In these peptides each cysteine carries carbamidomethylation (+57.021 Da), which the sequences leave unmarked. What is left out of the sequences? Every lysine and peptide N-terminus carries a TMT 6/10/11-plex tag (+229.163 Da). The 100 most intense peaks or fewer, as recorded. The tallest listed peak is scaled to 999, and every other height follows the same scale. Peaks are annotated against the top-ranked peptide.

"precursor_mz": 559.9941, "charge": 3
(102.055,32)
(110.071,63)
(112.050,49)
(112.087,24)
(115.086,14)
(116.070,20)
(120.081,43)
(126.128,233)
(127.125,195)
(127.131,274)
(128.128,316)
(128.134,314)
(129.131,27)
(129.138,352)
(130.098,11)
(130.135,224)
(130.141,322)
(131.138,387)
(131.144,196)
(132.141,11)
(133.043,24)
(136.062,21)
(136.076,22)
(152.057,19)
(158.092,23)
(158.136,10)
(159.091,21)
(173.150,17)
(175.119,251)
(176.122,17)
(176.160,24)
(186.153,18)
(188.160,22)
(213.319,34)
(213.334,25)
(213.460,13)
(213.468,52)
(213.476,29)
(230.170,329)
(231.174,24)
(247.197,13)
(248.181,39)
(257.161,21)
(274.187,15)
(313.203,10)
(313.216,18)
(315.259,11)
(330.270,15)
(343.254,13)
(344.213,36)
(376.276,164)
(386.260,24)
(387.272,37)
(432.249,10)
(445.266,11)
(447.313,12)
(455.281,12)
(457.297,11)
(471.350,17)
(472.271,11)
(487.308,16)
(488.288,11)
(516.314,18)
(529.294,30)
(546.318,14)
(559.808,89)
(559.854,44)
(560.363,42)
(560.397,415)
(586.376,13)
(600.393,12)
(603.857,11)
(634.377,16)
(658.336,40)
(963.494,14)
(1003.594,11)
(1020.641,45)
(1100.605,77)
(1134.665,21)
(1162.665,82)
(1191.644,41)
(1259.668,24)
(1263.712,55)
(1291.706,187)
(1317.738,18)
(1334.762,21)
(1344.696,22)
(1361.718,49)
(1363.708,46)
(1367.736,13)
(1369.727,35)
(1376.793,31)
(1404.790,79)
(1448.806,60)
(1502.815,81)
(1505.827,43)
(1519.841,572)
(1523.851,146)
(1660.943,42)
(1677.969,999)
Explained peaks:
175.119,y1
274.187,y2
387.272,y3
516.314,y4
1020.641,y6
603.857,y8^2
1334.762,y9
344.213,b1
472.271,b2
529.294,b3
658.336,b4
1162.665,b6
1291.706,b7
1404.790,b8
158.092,y1-NH3
257.161,y2-NH3
1317.738,y9-NH3
1134.665,a6
1263.712,a7
1376.793,a8
1677.969,parent
600.393,internal KEL
634.377,internal EFK
102.055,E immonium
112.087,R-NH3 immonium
120.081,F immonium
230.170,intact tag
126.128,reporter ion
127.125,reporter ion
127.131,reporter ion
128.128,reporter ion
128.134,reporter ion
129.131,reporter ion
129.138,reporter ion
130.135,reporter ion
130.141,reporter ion
131.138,reporter ion
131.144,reporter ion
132.141,reporter ion+i
176.122,y1+i
231.174,intact tag+i
Suggested sequence: NQGEFKELVR
Confidence in the match: very high, 99%
Elemental formula: C69[13C]8H126N18[15N]2O21
Mass error: -0.6 ppm
Share of listed intensity explained: 66%
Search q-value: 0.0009
From protein: Protein S100-A9 (S100A9, P06702)
Protein positions: 33-42
Protein's organism: Homo sapiens
Residues the ladder does not order: F5-K6

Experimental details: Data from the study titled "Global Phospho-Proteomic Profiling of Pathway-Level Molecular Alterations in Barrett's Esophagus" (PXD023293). The specimen is from Homo sapiens. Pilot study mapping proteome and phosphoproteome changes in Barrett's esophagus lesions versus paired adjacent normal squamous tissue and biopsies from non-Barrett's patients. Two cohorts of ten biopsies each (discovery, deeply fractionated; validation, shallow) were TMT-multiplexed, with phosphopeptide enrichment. Sample details: material: esophageal biopsy; multiplexed: Barrett's esophagus, paired adjacent normal and non-Barrett's control biopsies. The peptides result from digestion with trypsin. Measured on Q Exactive HF-X. Fragments with a clear isotope pattern were recalculated as singly charged ions.